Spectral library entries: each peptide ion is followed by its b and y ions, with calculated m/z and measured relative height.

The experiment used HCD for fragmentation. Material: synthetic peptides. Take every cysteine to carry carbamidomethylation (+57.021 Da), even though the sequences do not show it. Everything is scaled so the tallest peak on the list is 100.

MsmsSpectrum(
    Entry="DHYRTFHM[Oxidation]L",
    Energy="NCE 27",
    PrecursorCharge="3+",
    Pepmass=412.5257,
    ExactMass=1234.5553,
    msms=[(132.102, 100, "y1"), (253.093, 3, "b2"), (279.137, 6, "y2"), (286.632, 1, "b4²⁺"), (410.690, 2, "b6²⁺"), (479.220, 29, "b7²⁺"), (492.242, 17, "y7²⁺"), (552.738, 7, "b8²⁺"), (560.771, 4, "y8²⁺"), (673.305, 1, "b5"), (820.374, 7, "b6")]
)

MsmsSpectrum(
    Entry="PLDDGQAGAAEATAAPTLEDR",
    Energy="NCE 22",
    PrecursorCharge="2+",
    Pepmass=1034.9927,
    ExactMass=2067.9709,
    msms=[(175.119, 10, "y1"), (290.146, 10, "y2"), (326.171, 10, "b3"), (419.188, 10, "y3"), (441.198, 30, "b4"), (498.219, 4, "b5"), (626.278, 24, "b6"), (697.315, 25, "b7"), (730.373, 100, "y6"), (754.337, 5, "b8"), (801.410, 40, "y7"), (814.897, 4, "y17²⁺"), (825.374, 21, "b9"), (872.447, 23, "y8"), (896.411, 18, "b10"), (929.924, 9, "y19²⁺"), (973.495, 26, "y9"), (1025.453, 41, "b11"), (1044.532, 35, "y10"), (1096.491, 16, "b12"), (1173.575, 26, "y11"), (1197.538, 10, "b13"), (1244.612, 31, "y12"), (1268.575, 14, "b14"), (1315.649, 9, "y13"), (1339.612, 44, "b15"), (1372.670, 31, "y14"), (1443.707, 23, "y15"), (1628.787, 10, "y17")]
)

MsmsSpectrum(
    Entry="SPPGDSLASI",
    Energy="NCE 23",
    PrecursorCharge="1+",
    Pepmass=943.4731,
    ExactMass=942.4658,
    msms=[(185.092, 7, "b2"), (282.145, 2, "b3"), (454.193, 16, "b5"), (490.287, 2, "y5"), (541.225, 9, "b6"), (605.314, 1, "y6"), (654.309, 52, "b7"), (725.346, 100, "b8"), (759.388, 65, "y8"), (812.378, 50, "b9"), (856.441, 19, "y9")]
)

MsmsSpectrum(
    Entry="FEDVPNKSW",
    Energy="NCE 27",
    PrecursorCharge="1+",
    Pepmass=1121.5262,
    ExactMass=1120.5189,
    msms=[(277.118, 2, "b2"), (392.145, 13, "b3"), (420.224, 10, "y3"), (491.214, 5, "b4"), (534.267, 3, "y4"), (588.266, 2, "b5"), (631.320, 100, "y5"), (702.309, 1, "b6"), (730.388, 16, "y6"), (830.404, 5, "b7"), (845.415, 4, "y7"), (917.436, 22, "b8"), (974.458, 1, "y8")]
)